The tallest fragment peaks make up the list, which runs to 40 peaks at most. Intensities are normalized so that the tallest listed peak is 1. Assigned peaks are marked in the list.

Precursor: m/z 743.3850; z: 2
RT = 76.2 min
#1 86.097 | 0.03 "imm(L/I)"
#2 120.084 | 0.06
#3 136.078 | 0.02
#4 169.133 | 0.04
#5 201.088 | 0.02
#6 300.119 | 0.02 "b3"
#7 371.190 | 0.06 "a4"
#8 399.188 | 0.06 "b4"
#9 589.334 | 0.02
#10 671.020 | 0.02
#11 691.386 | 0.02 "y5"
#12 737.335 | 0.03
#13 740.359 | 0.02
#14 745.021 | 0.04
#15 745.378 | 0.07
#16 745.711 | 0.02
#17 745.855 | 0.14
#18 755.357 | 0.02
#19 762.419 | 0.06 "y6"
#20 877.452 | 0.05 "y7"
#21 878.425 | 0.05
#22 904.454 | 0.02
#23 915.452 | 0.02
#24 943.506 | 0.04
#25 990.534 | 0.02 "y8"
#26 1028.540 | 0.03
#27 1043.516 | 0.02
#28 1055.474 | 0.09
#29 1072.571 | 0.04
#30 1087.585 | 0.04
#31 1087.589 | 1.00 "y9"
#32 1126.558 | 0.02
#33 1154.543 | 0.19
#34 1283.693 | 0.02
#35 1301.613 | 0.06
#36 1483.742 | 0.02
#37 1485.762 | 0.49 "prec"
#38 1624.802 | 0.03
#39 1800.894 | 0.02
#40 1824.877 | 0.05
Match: SDPVPLDAQFQIR
Match confidence: firm
Also possible: none close
Chemical formula: C66H104N18O21
Precursor error: -4.6 ppm
Species: Pseudomonas fluorescens
Precursor neutral mass: 1484.755 Da
Order not fixed by the main ion series: S1-P3, Q9-R13

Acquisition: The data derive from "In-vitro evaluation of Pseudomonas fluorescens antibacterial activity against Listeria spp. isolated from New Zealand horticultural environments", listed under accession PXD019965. Sample from Pseudomonas fluorescens. The sample: material: cells; medium: BHI broth; time: 24 h growth; extract: whole-cell lysate, tryptic digest. For digestion, trypsin was used. Instrument | TripleTOF 6600.